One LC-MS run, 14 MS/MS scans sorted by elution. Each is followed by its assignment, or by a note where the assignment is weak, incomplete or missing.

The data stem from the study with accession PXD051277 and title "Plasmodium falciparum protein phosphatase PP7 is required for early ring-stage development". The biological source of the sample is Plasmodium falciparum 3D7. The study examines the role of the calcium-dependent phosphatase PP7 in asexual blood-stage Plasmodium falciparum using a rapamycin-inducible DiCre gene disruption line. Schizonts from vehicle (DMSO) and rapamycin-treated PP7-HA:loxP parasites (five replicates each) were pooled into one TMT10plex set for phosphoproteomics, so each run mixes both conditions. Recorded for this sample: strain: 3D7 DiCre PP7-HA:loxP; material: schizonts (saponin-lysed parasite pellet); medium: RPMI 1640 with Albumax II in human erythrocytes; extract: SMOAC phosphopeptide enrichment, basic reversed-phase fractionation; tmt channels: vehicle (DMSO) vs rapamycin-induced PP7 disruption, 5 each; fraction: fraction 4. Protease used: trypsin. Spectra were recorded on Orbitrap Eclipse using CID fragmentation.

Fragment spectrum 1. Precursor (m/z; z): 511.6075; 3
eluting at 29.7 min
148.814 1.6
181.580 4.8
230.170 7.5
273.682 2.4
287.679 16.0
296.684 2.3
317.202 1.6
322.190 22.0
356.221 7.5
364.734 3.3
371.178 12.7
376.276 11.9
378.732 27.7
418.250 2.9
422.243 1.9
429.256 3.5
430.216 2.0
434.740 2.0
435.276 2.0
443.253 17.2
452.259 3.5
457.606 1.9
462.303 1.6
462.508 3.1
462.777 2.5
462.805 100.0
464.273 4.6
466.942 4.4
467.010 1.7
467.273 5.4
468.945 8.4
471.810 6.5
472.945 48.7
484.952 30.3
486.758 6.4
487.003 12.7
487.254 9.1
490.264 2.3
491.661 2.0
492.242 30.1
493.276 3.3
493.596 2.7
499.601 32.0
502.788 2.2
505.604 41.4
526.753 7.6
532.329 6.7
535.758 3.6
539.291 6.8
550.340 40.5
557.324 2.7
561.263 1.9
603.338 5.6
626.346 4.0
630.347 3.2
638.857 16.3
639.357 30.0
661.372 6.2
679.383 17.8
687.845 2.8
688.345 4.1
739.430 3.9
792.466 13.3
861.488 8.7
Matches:
  (+229.16)-STRS(+79.97)IESSK(+229.16), almost certain
Peaks accounted for:
230.170,tag ion
287.679,b3++
317.202,b1+
322.190,b4-H3PO4++
371.178,b4++
376.276,y1+
378.732,b5-H3PO4++
418.250,b2+
443.253,b6-H3PO4++
492.242,b6++
505.604,precursor-H2O+++
526.753,b7-H2O++
532.329,y3-H2O+
535.758,b7++
550.340,y3+
557.324,b3-NH3+
661.372,y4-H2O+
679.383,y4+
792.466,y5+
861.488,y6-H3PO4+

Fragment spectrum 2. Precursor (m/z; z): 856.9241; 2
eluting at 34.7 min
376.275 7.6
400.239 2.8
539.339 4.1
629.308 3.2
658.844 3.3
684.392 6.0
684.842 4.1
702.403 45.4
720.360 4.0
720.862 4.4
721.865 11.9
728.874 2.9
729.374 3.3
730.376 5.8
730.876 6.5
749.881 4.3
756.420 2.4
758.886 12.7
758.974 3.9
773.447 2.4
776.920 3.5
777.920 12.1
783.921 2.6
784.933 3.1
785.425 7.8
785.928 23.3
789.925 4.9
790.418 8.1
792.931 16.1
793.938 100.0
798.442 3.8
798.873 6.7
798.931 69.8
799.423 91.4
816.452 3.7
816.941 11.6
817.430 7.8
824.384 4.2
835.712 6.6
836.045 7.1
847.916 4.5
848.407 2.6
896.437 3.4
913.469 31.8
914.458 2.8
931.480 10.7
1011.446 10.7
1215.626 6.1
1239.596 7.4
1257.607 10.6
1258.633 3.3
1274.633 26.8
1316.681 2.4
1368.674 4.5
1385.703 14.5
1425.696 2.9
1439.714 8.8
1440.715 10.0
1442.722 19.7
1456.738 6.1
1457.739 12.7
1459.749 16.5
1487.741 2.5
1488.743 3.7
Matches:
  (+229.16)-S(+79.97)TNQRDYYK(+229.16), almost certain
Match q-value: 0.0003
Peaks accounted for:
376.275,y1+
400.239,b2-H3PO4+
539.339,y2+
658.844,y8++
684.392,y3-H2O+
702.403,y3+
798.442,b5-H3PO4+
799.423,y4-H2O+
817.430,y4+
847.916,precursor-H2O++
848.407,precursor-NH3++
913.469,b6-H3PO4+
1011.446,b6+
1215.626,y7+
1239.596,b8-H3PO4+
1316.681,y8+

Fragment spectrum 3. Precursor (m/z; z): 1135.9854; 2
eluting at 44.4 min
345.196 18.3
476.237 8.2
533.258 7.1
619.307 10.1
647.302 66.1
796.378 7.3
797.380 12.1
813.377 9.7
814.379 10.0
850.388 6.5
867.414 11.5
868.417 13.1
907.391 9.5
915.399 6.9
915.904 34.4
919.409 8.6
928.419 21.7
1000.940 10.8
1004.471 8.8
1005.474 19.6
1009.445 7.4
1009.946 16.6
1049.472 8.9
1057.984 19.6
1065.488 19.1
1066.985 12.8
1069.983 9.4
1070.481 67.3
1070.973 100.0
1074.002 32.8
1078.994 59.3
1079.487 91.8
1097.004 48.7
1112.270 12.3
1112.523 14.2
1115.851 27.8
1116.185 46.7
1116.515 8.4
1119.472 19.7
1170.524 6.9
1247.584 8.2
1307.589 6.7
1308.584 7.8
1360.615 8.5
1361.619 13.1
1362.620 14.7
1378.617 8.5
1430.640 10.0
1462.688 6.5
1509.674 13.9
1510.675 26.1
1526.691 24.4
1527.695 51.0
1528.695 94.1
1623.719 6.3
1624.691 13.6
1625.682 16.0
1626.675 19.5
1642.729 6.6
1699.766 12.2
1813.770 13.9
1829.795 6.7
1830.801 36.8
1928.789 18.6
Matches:
  (+229.16)-DMGNPS(+79.97)NNQHAMNNVYR, highly likely
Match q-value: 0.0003
Peaks accounted for:
345.196,b1+
476.237,b2+
533.258,b3+
619.307,a4+
647.302,b4+
796.378,y6+
813.377,b6-H3PO4+
814.379,b6-H3PO4+ iso1
850.388,y7-NH3+
867.414,y7+
1004.471,y8+
1360.615,y11+
1361.619,y11+ iso1
1362.620,y11+ iso2
1526.691,y13-H3PO4+

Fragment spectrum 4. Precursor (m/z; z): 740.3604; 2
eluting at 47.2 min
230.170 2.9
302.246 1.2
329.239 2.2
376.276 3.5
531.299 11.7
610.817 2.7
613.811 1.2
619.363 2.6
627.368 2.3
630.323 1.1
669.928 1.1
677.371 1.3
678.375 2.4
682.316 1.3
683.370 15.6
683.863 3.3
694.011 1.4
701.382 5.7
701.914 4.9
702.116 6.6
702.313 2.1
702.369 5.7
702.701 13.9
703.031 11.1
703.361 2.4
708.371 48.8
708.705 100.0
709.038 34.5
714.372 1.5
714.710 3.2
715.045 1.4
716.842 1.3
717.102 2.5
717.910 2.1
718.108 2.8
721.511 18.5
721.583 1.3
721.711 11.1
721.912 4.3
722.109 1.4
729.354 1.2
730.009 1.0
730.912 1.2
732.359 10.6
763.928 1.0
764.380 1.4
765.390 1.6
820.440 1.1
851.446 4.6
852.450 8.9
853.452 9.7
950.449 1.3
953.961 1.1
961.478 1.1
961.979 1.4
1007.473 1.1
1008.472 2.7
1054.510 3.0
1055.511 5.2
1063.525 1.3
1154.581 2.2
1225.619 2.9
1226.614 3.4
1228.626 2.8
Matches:
  (+229.16)-VSDYS(+79.97)NEK(+229.16), highly likely
Peaks accounted for:
230.170,tag ion
329.239,b1+
376.276,y1+
531.299,b3+
619.363,y3+
851.446,y5-H3PO4+

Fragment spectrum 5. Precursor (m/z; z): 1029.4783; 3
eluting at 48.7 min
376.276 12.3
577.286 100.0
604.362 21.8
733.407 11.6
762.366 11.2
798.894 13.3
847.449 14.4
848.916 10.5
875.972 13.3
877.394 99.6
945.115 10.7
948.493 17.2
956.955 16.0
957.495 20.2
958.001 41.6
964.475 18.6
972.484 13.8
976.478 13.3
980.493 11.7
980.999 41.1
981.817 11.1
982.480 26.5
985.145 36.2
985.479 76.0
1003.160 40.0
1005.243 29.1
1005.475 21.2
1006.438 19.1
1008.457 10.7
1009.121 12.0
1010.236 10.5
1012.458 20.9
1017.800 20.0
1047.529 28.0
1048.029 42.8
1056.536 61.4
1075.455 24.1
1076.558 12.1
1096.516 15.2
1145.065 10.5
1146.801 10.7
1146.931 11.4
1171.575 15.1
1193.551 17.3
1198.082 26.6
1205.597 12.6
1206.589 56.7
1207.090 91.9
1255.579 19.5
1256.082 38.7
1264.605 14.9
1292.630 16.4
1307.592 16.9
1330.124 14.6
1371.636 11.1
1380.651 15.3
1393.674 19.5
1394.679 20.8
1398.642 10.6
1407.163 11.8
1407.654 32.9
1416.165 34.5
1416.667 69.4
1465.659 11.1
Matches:
  (+229.16)-TMDANDES(+79.97)YK(+229.16)TSEQTNENNK(+229.16), almost certain
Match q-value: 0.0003
Peaks accounted for:
376.276,y1+
577.286,b3+
604.362,y3+
733.407,y4+
762.366,b5+
847.449,y5+
848.916,b11-H3PO4++
875.972,y11++
877.394,b6+
948.493,y6+
956.955,b13-H3PO4++
957.495,y12++
958.001,y12++ iso1
1006.438,b7+
1056.536,y14-H3PO4++
1075.455,b8-H3PO4+
1076.558,y7+
1096.516,y14-H2O++
1205.597,y8+
1206.589,y17-H3PO4++
1207.090,y17-H3PO4++ iso1
1255.579,y17++
1256.082,y17++ iso1
1292.630,y9+
1393.674,y10+
1394.679,y10+ iso1

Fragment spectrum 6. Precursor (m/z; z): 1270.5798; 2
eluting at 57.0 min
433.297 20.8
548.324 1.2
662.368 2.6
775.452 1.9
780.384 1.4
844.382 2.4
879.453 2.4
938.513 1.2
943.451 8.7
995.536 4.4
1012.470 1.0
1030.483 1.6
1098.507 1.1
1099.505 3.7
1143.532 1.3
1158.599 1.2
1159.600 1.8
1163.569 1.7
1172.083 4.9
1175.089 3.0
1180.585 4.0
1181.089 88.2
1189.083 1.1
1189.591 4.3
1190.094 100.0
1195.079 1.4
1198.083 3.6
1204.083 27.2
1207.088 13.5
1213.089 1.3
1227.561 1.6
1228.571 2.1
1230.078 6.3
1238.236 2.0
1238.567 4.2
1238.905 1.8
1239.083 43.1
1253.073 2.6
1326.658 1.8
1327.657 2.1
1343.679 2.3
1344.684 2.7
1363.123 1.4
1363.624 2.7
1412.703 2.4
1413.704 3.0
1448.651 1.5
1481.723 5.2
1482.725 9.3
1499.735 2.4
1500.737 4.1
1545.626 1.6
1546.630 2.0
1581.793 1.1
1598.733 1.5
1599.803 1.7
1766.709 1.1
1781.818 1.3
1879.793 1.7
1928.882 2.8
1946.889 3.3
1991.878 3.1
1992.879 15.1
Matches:
  (+229.16)-HSNM(+15.99)EVSS(+79.97)QGYGYINDGK(+229.16), highly likely
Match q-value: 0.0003
Peaks accounted for:
433.297,y2+
548.324,y3+
662.368,y4+
775.452,y5+
780.384,b5-CH4SO+
844.382,b5+
879.453,b6-CH4SO+
938.513,y6+
943.451,b6+
995.536,y7+
1012.470,b7-H2O+
1030.483,b7+
1099.505,b8-H3PO4+
1158.599,y8+
1227.561,b9-H3PO4+
1228.571,b9-H3PO4+ iso1
1326.658,y10-NH3+
1327.657,y10-NH3+ iso1
1343.679,y10+
1344.684,y10+ iso1
1412.703,y11-H3PO4+
1413.704,y11-H3PO4+ iso1
1499.735,y12-H3PO4+
1500.737,y12-H3PO4+ iso1
1545.626,b11+
1546.630,b11+ iso1

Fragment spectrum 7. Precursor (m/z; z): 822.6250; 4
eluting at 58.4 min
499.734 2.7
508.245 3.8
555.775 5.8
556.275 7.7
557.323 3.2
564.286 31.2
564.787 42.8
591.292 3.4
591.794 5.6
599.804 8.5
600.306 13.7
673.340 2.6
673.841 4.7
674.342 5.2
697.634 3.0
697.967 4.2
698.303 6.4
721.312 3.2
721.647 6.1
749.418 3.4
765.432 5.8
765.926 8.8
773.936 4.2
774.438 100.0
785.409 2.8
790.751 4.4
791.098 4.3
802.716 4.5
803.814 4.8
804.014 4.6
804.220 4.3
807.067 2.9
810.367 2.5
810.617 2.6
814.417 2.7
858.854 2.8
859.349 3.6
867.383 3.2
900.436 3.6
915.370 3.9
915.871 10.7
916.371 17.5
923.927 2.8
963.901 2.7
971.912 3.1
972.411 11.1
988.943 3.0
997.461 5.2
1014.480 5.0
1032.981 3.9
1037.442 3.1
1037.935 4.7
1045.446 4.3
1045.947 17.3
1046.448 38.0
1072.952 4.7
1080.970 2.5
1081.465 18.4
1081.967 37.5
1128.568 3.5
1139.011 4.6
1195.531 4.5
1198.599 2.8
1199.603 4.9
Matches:
  (+229.16)-NVNNNDNLAFLNNQQDDNVS(+79.97)HANHTR, about even
  (+229.16)-NVNNNDNLAFLNNQQDDNVSHANHT(+79.97)R, about even
These differ only in where the modification sits.
Peaks accounted for for the first candidate:
557.323,b3+
785.409,b5+
900.436,b6+
915.370,y15++
971.912,y16++
997.461,b7-NH3+
1014.480,b7+
1045.446,y17++
1080.970,y18++
1198.599,b9+

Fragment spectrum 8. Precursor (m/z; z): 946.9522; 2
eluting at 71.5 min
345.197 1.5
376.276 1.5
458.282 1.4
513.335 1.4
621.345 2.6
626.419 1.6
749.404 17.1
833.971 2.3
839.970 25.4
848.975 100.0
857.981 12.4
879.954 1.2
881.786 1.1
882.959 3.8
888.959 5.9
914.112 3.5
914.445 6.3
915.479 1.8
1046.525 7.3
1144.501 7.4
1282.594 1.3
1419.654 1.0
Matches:
  (+229.16)-DIYQPS(+79.97)SS(+79.97)LHK(+229.16), about even
  (+229.16)-DIYQPS(+79.97)S(+79.97)SLHK(+229.16), less likely
  (+229.16)-DIYQPSS(+79.97)S(+79.97)LHK(+229.16), less likely
These differ only in where the modification sits.
Peaks accounted for for the first candidate:
345.197,b1+
376.276,y1+
458.282,b2+
513.335,y2+
621.345,b3+
626.419,y3+
749.404,b4+
915.479,b6-H3PO4+
1046.525,y7-H3PO4+
1144.501,y7+
1282.594,b9-H3PO4+
1419.654,b10-H3PO4+

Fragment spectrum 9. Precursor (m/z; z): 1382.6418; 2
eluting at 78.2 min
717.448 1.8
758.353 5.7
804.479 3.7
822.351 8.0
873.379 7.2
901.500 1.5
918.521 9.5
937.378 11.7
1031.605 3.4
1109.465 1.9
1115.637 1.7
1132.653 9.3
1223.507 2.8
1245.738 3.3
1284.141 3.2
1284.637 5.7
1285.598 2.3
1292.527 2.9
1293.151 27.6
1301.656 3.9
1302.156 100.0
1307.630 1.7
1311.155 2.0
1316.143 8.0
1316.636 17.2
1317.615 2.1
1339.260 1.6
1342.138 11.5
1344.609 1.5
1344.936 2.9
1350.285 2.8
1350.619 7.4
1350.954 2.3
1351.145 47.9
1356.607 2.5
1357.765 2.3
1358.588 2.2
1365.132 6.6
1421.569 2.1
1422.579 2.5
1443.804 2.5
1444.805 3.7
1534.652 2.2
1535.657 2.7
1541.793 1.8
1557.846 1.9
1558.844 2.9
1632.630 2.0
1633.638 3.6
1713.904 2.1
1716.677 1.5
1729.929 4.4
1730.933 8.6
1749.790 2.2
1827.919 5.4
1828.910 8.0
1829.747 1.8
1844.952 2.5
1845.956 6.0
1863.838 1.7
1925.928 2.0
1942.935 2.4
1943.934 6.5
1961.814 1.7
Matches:
  (+229.16)-ESM(+15.99)NDDTANS(+79.97)EITLNSNNIK(+229.16), almost certain
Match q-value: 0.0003
Peaks accounted for:
717.448,y4+
758.353,b5-CH4SO+
804.479,y5+
822.351,b5+
873.379,b6-CH4SO+
901.500,y6-NH3+
918.521,y6+
937.378,b6+
1031.605,y7+
1109.465,b8+
1115.637,y8-NH3+
1132.653,y8+
1223.507,b9+
1245.738,y9+
1292.527,b10-H3PO4+
1357.765,y10-NH3+
1421.569,b11-H3PO4+
1422.579,b11-H3PO4+ iso1
1443.804,y11-H3PO4+
1444.805,y11-H3PO4+ iso1
1534.652,b12-H3PO4+
1535.657,b12-H3PO4+ iso1
1541.793,y11+
1557.846,y12-H3PO4+
1558.844,y12-H3PO4+ iso1
1632.630,b12+
1633.638,b12+ iso1
1729.929,y14-H3PO4+
1730.933,y14-H3PO4+ iso1
1827.919,y14+
1828.910,y14+ iso1
1829.747,b14-NH3+
1844.952,y15-H3PO4+
1942.935,y15+

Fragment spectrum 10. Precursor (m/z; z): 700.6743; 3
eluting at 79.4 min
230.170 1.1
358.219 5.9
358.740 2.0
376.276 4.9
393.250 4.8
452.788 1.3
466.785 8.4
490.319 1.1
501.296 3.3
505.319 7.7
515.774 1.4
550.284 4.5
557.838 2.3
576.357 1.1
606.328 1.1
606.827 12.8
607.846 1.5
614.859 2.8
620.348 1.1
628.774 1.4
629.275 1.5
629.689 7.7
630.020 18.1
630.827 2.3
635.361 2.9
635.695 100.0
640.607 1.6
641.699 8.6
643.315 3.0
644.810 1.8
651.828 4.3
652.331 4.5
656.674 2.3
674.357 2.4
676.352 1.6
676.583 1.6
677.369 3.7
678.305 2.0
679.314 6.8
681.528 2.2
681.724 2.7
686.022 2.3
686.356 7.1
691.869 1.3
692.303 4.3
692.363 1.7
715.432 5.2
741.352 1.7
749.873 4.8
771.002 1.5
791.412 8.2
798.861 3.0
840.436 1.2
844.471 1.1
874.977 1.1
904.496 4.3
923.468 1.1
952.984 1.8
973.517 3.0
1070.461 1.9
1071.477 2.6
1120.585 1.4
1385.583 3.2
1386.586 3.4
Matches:
  (+229.16)-ISQSS(+79.97)EEWEPQNK(+229.16), about even
  (+229.16)-ISQS(+79.97)SEEWEPQNK(+229.16), less likely
  (+229.16)-IS(+79.97)QSSEEWEPQNK(+229.16), less likely
These differ only in where the modification sits.
Peaks accounted for for the first candidate:
230.170,tag ion
358.219,y4++
376.276,y1+
490.319,y2+
515.774,y6++
715.432,y4+
844.471,y5+
1070.461,b7+
1385.583,b9+
1386.586,b9+ iso1

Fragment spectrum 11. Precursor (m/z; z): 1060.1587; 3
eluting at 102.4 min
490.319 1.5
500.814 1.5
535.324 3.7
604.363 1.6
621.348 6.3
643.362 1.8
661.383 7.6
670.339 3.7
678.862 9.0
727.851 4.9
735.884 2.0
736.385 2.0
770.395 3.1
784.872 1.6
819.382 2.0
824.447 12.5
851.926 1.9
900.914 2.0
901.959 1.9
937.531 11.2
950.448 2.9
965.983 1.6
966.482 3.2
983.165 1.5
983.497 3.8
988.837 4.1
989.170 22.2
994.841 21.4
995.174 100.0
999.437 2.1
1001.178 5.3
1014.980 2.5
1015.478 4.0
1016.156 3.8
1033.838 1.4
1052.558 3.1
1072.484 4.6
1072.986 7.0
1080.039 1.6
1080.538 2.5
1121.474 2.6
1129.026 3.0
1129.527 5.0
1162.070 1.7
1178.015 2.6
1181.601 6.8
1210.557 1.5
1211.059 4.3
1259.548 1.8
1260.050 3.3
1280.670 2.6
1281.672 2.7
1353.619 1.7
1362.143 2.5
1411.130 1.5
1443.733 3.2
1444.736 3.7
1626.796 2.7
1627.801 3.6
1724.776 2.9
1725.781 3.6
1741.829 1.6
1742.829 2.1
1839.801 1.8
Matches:
  (+229.16)-EGLNK(+229.16)S(+79.97)GDDNS(+79.97)YVEDIYGNNK(+229.16), almost certain
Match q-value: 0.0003
Peaks accounted for:
490.319,y2+
500.814,b5++
535.324,b6-H3PO4++
604.363,y3+
621.348,b8-H3PO4++
643.362,b4+
661.383,y4+
670.339,b8++
678.862,b9-H3PO4++
727.851,b9++
735.884,b10-H3PO4++
736.385,b10-H3PO4++ iso1
784.872,b10++
819.382,b11-H3PO4++
824.447,y5+
900.914,b12-H3PO4++
937.531,y6+
950.448,b13-H3PO4++
999.437,b13++
1014.980,b14-H3PO4++
1015.478,b14-H3PO4++ iso1
1052.558,y7+
1072.484,b15-H3PO4++
1072.986,b15-H3PO4++ iso1
1121.474,b15++
1129.026,b16-H3PO4++
1129.527,b16-H3PO4++ iso1
1178.015,b16++
1181.601,y8+
1210.557,b17-H3PO4++
1259.548,b17++
1260.050,y17-NH3++
1280.670,y9+
1281.672,y9+ iso1
1443.733,y10+
1444.736,y10+ iso1
1626.796,y12-H3PO4+
1627.801,y12-H3PO4+ iso1
1724.776,y12+
1725.781,y12+ iso1
1741.829,y13-H3PO4+
1742.829,y13-H3PO4+ iso1
1839.801,y13+

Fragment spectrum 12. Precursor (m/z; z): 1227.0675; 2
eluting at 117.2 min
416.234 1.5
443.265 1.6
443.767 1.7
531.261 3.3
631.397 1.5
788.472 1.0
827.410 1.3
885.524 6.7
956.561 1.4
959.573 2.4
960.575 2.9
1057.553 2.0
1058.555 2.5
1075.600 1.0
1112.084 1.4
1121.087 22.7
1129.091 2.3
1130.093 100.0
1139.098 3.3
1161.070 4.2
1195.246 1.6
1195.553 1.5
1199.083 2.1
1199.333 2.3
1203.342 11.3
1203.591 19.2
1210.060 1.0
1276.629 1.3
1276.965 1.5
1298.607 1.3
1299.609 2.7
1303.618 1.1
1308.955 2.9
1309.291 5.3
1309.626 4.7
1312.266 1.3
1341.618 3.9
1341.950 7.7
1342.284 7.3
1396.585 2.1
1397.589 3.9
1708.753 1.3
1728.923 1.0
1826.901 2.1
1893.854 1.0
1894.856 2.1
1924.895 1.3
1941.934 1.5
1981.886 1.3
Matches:
  (+229.16)-ADDLNS(+79.97)NELDNTLSVS(+79.97)K(+229.16), about even
  (+229.16)-ADDLNS(+79.97)NELDNTLS(+79.97)VSK(+229.16), about even
These differ only in where the modification sits.
Peaks accounted for for the first candidate:
416.234,b2+
531.261,b3+
631.397,y4-H3PO4+
827.410,b6-H3PO4+
959.573,y7-H3PO4+
960.575,y7-H3PO4+ iso1
1057.553,y7+
1058.555,y7+ iso1
1298.607,b10-H3PO4+
1396.585,b10+
1893.854,b15-NH3+
1894.856,b15-NH3+ iso1

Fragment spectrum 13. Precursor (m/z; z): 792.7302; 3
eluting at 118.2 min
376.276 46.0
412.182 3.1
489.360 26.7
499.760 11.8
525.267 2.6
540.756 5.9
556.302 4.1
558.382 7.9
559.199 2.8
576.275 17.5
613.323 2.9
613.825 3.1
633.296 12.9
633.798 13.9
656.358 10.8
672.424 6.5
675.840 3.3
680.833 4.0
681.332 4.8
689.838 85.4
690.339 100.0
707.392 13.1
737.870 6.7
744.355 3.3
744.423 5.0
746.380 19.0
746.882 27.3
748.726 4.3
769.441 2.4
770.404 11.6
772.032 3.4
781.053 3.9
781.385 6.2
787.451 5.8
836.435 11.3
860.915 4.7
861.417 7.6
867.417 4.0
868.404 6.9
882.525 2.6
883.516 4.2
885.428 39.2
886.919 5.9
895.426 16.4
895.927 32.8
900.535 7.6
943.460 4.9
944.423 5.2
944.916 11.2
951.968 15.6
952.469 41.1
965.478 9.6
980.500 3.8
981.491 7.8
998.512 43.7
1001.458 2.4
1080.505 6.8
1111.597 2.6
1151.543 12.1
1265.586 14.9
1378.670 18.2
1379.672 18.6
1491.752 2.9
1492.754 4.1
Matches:
  (+229.16)-YNSIEEDANILDNS(+79.97)LK(+229.16), almost certain
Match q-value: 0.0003
Peaks accounted for:
376.276,y1+
489.360,y2+
499.760,y6++
556.302,y7++
558.382,y3-H3PO4+
613.323,y8++
613.825,y8++ iso1
656.358,y3+
672.424,y4-H3PO4+
707.392,b4+
770.404,y4+
787.451,y5-H3PO4+
836.435,b5+
867.417,y5-H2O+
868.404,y5-NH3+
885.428,y5+
900.535,y6-H3PO4+
965.478,b6+
980.500,y6-H2O+
981.491,y6-NH3+
998.512,y6+
1080.505,b7+
1111.597,y7+
1151.543,b8+
1265.586,b9+
1378.670,b10+
1379.672,b10+ iso1
1491.752,b11+
1492.754,b11+ iso1

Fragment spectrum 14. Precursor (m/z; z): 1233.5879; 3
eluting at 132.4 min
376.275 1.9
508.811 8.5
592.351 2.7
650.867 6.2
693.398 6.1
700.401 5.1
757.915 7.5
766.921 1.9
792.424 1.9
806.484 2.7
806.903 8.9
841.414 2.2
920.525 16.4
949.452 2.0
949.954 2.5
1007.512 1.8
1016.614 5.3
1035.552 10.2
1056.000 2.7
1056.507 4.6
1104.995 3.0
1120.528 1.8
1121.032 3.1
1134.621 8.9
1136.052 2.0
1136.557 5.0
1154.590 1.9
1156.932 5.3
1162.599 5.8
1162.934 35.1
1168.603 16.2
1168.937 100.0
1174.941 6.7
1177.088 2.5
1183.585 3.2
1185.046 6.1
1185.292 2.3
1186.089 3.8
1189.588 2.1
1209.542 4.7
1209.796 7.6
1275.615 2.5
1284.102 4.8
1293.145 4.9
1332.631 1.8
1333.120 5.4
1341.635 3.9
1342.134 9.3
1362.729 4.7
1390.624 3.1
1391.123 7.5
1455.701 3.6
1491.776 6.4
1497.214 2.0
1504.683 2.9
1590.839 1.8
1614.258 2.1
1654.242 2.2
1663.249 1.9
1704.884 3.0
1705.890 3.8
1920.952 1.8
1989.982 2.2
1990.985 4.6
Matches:
  (+42.01)-GS(+79.97)K(+229.16)K(+229.16)NSNTVDS(+79.97)SENVEEVVDNLTSEK(+229.16), less likely
  (+42.01)-GSK(+229.16)K(+229.16)NS(+79.97)NTVDS(+79.97)SENVEEVVDNLTSEK(+229.16), less likely
  (+42.01)-GS(+79.97)K(+229.16)K(+229.16)NS(+79.97)NTVDSSENVEEVVDNLTSEK(+229.16), less likely
  (+42.01)-GS(+79.97)K(+229.16)K(+229.16)NSNTVDSS(+79.97)ENVEEVVDNLTSEK(+229.16), less likely
These differ only in where the modification sits.
Peaks accounted for for the first candidate:
376.275,y1+
592.351,y3+
693.398,y4+
806.484,y5+
920.525,y6+
1035.552,y7+
1134.621,y8+
1362.729,y10+
1491.776,y11+
1590.839,y12+
1704.884,y13+
1705.890,y13+ iso1
1920.952,y15+
1989.982,y16-H3PO4+
1990.985,y16-H3PO4+ iso1